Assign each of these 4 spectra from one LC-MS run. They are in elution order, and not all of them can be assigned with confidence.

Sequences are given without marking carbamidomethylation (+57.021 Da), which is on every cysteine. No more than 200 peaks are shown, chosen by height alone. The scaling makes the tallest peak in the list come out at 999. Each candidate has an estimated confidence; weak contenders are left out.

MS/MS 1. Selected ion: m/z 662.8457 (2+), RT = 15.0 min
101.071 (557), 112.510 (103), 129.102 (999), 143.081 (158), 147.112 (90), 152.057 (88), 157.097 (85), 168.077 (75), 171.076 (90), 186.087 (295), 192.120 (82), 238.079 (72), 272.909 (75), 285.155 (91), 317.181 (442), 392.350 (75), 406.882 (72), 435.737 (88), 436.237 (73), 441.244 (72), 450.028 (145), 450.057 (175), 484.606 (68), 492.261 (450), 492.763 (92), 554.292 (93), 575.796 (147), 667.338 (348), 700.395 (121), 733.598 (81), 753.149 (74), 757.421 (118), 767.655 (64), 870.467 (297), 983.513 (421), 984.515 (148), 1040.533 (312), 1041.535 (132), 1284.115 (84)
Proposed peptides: {"GVQGP(+15.99)P(+15.99)GPTGKP(+15.99)GK": 0.75}
Fragment ions: 147.112 = y1, 317.181 = y3, 700.395 = y7, 757.421 = y8, 870.467 = y9, 435.737 = y9++, 983.513 = y10, 492.261 = y10++, 1040.533 = y11, 157.097 = b2, 285.155 = b3, 575.796 = y12-H2O++, 129.102 = a2, 143.081 = GP(+15.99)-CO internal, 171.076 = GP(+15.99) internal, 186.087 = QG internal, 554.292 = P(+15.99)GPTGK internal, 101.071 = imm Q, 436.237 = y9++ M+1, 492.763 = y10++ M+1, 984.515 = y10 M+1, 1041.535 = y11 M+1

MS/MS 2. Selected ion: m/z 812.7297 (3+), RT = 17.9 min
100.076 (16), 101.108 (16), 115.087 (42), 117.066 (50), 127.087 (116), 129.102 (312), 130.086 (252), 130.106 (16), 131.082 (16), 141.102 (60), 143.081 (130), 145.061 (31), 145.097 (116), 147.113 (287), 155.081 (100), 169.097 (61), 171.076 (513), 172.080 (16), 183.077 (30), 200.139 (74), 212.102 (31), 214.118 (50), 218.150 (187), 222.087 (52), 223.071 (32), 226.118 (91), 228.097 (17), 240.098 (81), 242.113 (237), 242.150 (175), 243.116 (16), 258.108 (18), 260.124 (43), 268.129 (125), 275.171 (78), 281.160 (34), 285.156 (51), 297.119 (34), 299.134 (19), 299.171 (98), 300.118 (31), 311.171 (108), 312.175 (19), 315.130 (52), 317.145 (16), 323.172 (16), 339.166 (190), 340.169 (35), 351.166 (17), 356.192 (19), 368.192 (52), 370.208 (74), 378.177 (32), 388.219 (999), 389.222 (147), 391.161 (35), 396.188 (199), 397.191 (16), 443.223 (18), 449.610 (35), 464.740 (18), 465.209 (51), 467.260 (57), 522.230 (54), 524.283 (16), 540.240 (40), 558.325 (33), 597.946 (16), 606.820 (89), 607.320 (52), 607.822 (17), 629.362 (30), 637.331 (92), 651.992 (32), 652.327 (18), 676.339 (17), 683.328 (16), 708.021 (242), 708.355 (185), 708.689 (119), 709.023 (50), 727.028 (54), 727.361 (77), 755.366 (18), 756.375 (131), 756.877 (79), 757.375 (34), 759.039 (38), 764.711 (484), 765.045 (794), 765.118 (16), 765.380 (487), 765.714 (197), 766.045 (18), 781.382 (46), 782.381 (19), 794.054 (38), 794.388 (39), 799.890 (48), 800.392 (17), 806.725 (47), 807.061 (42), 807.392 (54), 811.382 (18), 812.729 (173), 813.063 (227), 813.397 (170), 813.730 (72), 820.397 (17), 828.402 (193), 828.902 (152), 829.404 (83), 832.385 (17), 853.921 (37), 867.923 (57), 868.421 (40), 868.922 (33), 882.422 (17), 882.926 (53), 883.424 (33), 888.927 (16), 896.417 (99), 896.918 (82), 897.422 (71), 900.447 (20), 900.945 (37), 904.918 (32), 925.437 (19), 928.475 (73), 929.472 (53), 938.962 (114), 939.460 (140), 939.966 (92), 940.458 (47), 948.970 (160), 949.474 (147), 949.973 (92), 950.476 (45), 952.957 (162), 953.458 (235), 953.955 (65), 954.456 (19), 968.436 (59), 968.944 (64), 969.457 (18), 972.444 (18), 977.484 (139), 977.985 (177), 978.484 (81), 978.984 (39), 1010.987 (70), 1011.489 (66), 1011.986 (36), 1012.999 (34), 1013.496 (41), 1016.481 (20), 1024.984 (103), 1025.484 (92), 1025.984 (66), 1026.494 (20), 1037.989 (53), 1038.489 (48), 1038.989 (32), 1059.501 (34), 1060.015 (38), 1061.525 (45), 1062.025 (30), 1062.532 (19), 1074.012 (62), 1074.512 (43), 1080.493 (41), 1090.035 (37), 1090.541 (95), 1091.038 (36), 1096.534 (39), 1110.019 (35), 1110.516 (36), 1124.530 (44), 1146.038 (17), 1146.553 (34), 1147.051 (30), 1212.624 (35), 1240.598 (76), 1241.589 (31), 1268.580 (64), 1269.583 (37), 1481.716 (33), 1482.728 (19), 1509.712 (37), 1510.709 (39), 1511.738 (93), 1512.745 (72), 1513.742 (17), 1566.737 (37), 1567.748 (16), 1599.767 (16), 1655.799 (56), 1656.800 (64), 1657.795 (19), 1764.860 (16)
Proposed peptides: {"GSP(+15.99)GPAGP(+15.99)KGSP(+15.99)GEAGRP(+15.99)GEAGLP(+15.99)GAK": 0.75}
Fragment ions: 147.113 = y1, 218.150 = y2, 275.171 = y3, 388.219 = y4, 558.325 = y6, 629.362 = y7, 928.475 = y10, 464.740 = y10++, 1212.624 = y13, 606.820 = y13++, 1511.738 = y16, 756.375 = y16++, 799.890 = y17++, 1655.799 = y18, 828.402 = y18++, 948.970 = y20++, 977.484 = y21++, 1061.525 = y23++, 1090.035 = y24++, 727.028 = y24+++, 1146.553 = y25++, 764.711 = y25+++, 145.061 = b2, 258.108 = b3, 315.130 = b4, 540.240 = b7, 781.382 = b9, 925.437 = b11, 968.436 = b22++, 1024.984 = b23++, 1110.019 = b25++, 129.102 = y1-H2O, 130.086 = y1-NH3, 200.139 = y2-H2O, 370.208 = y4-H2O, 240.098 = b3-H2O, 297.119 = b4-H2O, 465.209 = b6-H2O, 522.230 = b7-H2O, 820.397 = b10-H2O, 117.066 = a2, 806.725 = precursor-H2O+++, 812.729 = precursor+++, 226.118 = GPA internal, 242.113 = AGP(+15.99) internal, 242.150 = AGL internal, 268.129 = P(+15.99)GP internal, 299.171 = GP(+15.99)K internal, 300.118 = P(+15.99)GE internal, 339.166 = P(+15.99)GPA internal, 356.192 = GP(+15.99)KG internal, 396.188 = P(+15.99)GPAG internal, 467.260 = PAGP(+15.99)K internal, 524.283 = PAGP(+15.99)KG internal, 101.108 = imm K, 130.106 = y1-H2O M+1, 243.116 = AGP(+15.99) internal M+1, 340.169 = P(+15.99)GPA internal M+1, 389.222 = y4 M+1, 397.191 = P(+15.99)GPAG internal M+1, 607.320 = y13++ M+1, 607.822 = y13++ M+2, 727.361 = y24+++ M+1, 756.877 = y16++ M+1, 757.375 = y16++ M+2, 765.045 = y25+++ M+1, 765.380 = y25+++ M+2, 765.714 = y25+++ M+3, 782.381 = b9 M+1, 800.392 = y17++ M+1, 807.061 = precursor-H2O+++ M+1, 807.392 = precursor-H2O+++ M+2, 813.063 = precursor+++ M+1, 813.397 = precursor+++ M+2, 813.730 = precursor+++ M+3, 828.902 = y18++ M+1, 829.404 = y18++ M+2, 929.472 = y10 M+1, 949.474 = y20++ M+1, 949.973 = y20++ M+2, 950.476 = y20++ M+3, 968.944 = b22++ M+1, 977.985 = y21++ M+1, 978.484 = y21++ M+2, 978.984 = y21++ M+3, 1025.484 = b23++ M+1, 1025.984 = b23++ M+2, 1026.494 = b23++ M+3, 1062.025 = y23++ M+1, 1062.532 = y23++ M+2, 1110.516 = b25++ M+1, 1147.051 = y25++ M+1, 1512.745 = y16 M+1, 1513.742 = y16 M+2, 1656.800 = y18 M+1, 1657.795 = y18 M+2

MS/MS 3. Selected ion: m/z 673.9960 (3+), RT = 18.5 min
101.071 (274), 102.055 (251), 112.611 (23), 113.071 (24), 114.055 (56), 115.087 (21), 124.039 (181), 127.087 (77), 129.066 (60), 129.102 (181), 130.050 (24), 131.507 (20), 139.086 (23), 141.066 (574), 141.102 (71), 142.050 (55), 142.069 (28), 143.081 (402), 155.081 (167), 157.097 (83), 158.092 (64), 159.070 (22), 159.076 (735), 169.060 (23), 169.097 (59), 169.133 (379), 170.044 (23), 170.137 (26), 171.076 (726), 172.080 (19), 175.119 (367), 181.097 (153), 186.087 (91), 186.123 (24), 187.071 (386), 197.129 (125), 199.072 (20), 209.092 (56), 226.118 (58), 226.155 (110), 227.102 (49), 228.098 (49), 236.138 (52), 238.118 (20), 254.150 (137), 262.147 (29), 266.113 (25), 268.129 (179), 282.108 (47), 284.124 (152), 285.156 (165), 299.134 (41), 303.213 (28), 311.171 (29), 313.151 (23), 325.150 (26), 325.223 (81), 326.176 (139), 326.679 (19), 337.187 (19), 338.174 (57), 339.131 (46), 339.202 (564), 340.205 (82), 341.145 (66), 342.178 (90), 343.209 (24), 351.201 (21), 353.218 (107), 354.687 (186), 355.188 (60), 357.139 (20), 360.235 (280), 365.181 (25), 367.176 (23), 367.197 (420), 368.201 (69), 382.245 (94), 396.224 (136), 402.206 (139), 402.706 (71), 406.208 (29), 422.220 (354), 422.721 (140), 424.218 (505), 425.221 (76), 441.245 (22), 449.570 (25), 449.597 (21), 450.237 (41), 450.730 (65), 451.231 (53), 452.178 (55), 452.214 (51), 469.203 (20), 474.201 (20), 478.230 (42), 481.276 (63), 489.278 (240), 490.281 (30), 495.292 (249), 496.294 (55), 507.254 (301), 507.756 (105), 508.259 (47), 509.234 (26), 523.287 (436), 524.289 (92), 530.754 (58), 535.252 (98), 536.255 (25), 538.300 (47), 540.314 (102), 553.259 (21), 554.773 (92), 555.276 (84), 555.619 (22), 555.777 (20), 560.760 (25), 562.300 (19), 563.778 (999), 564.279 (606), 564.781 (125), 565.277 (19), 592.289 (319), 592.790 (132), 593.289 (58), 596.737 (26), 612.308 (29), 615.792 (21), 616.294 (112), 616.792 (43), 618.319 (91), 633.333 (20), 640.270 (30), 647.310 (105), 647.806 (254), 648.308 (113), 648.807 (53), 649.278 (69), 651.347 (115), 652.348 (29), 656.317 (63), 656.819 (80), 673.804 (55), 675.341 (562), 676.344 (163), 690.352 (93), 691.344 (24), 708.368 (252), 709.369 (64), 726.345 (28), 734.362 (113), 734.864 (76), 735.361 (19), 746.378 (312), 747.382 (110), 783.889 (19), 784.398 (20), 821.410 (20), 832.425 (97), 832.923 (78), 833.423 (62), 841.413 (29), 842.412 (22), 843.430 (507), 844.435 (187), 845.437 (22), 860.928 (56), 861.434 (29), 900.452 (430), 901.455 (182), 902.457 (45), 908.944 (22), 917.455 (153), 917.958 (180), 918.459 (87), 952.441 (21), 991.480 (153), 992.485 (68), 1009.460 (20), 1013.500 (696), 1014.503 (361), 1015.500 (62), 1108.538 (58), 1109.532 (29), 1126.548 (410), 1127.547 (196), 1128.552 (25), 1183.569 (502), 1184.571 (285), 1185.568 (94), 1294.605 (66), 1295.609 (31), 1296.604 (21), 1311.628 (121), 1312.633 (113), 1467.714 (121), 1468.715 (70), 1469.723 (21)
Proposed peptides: {"GEP(+15.99)GPVGVQGP(+15.99)P(+15.99)GPAGEEGKR": 0.75}
Fragment ions: 175.119 = y1, 303.213 = y2, 360.235 = y3, 489.278 = y4, 618.319 = y5, 338.174 = y6++, 746.378 = y7, 843.430 = y8, 422.220 = y8++, 900.452 = y9, 450.730 = y9++, 1013.500 = y10, 507.254 = y10++, 1126.548 = y11, 563.778 = y11++, 1183.569 = y12, 592.289 = y12++, 1311.628 = y13, 656.317 = y13++, 1467.714 = y15, 734.362 = y15++, 783.889 = y16++, 832.425 = y17++, 860.928 = y18++, 917.455 = y19++, 187.071 = b2, 357.139 = b4, 553.259 = b6, 158.092 = y1-NH3, 343.209 = y3-NH3, 236.138 = y4-H2O++, 365.181 = y7-NH3++, 1108.538 = y11-H2O, 554.773 = y11-H2O++, 1294.605 = y13-NH3, 647.310 = y13-H2O++, 647.806 = y13-NH3++, 908.944 = y19-NH3++, 169.060 = b2-H2O, 282.108 = b3-H2O, 339.131 = b4-H2O, 535.252 = b6-H2O, 691.344 = b8-H2O, 159.076 = a2, 127.087 = GP-CO internal, 129.066 = AG internal, 129.102 = VG-CO internal, 141.102 = PA-CO internal, 143.081 = P(+15.99)G-CO internal, 155.081 = GP internal, 157.097 = VG internal, 169.097 = PA internal, 169.133 = PV-CO internal, 171.076 = P(+15.99)G internal, 186.087 = QG internal, 186.123 = GK internal, 197.129 = PV internal, 226.118 = GPA internal, 227.102 = P(+15.99)P(+15.99) internal, 254.150 = GPV internal, 268.129 = P(+15.99)GP internal, 284.124 = GP(+15.99)P(+15.99) internal, 285.156 = GVQ internal, 299.134 = QGP(+15.99) internal, 311.171 = GPVG internal, 341.145 = GP(+15.99)P(+15.99)G internal, 342.178 = GVQG internal, 353.218 = PVGV internal, 367.197 = P(+15.99)GPV internal, 424.218 = P(+15.99)GPVG internal, 452.214 = P(+15.99)P(+15.99)GPA internal, 481.276 = PVGVQ internal, 509.234 = P(+15.99)P(+15.99)GPAG internal, 523.287 = P(+15.99)GPVGV internal, 538.300 = PVGVQG internal, 101.071 = imm Q, 102.055 = imm E, 170.137 = PV-CO internal M+1, 172.080 = P(+15.99)G internal M+1, 368.201 = P(+15.99)GPV internal M+1, 422.721 = y8++ M+1, 425.221 = P(+15.99)GPVG internal M+1, 451.231 = y9++ M+1, 490.281 = y4 M+1, 507.756 = y10++ M+1, 508.259 = y10++ M+2, 524.289 = P(+15.99)GPVGV internal M+1, 536.255 = b6-H2O M+1, 555.276 = y11-H2O++ M+1, 555.777 = y11-H2O++ M+2, 564.279 = y11++ M+1, 564.781 = y11++ M+2, 565.277 = y11++ M+3, 592.790 = y12++ M+1, 593.289 = y12++ M+2, 648.308 = y13-NH3++ M+1, 648.807 = y13-NH3++ M+2, 656.819 = y13++ M+1, 734.864 = y15++ M+1, 735.361 = y15++ M+2, 747.382 = y7 M+1, 784.398 = y16++ M+1, 832.923 = y17++ M+1, 833.423 = y17++ M+2, 844.435 = y8 M+1, 845.437 = y8 M+2, 861.434 = y18++ M+1, 901.455 = y9 M+1, 902.457 = y9 M+2, 917.958 = y19++ M+1, 918.459 = y19++ M+2, 1014.503 = y10 M+1, 1015.500 = y10 M+2, 1109.532 = y11-H2O M+1, 1127.547 = y11 M+1, 1128.552 = y11 M+2, 1184.571 = y12 M+1, 1185.568 = y12 M+2, 1295.609 = y13-NH3 M+1, 1296.604 = y13-NH3 M+2, 1312.633 = y13 M+1, 1468.715 = y15 M+1, 1469.723 = y15 M+2

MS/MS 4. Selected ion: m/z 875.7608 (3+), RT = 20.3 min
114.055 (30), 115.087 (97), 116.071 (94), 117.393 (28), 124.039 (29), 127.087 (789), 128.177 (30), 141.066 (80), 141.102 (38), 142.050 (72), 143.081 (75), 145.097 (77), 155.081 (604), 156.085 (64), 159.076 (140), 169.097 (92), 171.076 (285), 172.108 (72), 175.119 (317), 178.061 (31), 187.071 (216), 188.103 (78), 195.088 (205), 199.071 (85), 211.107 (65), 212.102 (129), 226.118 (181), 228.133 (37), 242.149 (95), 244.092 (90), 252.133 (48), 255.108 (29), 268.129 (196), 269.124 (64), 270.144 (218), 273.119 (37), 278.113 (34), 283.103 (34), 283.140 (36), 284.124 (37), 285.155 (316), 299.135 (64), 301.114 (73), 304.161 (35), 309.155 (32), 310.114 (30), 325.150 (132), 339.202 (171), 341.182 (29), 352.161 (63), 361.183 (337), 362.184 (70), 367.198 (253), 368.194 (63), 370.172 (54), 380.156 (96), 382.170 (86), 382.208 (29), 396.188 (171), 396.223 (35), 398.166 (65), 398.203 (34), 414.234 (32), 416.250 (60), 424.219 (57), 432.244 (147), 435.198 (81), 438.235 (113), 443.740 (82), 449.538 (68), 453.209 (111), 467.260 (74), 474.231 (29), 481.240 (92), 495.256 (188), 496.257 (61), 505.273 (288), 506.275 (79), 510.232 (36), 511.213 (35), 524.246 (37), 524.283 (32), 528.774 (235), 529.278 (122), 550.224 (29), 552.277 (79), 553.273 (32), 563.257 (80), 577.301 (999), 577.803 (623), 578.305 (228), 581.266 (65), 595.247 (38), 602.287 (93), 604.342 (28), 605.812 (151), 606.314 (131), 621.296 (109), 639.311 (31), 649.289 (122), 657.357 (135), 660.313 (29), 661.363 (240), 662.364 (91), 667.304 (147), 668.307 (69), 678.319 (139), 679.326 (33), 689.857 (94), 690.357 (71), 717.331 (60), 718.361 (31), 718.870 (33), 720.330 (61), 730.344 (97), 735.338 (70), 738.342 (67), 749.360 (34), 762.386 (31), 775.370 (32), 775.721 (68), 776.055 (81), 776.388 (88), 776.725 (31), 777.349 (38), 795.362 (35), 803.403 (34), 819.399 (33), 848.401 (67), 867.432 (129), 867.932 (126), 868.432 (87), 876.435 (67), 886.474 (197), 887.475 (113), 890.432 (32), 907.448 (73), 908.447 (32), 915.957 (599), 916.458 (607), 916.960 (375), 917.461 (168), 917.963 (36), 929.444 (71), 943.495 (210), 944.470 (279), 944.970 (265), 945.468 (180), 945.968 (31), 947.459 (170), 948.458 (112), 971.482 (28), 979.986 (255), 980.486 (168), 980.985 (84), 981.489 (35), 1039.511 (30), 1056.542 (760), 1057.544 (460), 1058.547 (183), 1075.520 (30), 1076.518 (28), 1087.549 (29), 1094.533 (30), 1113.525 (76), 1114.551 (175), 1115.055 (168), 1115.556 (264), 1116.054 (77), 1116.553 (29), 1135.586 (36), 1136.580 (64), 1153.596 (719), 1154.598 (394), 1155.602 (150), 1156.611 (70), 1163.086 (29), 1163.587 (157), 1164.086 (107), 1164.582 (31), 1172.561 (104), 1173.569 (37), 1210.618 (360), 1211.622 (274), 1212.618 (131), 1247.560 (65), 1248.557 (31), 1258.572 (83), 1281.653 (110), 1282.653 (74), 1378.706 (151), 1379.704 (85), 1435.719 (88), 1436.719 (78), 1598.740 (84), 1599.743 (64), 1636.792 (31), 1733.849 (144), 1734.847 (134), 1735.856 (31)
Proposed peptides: no reliable match

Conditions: Organism of origin: Homo sapiens. The proteins were cleaved with trypsin. For these measurements the instrument was Q Exactive.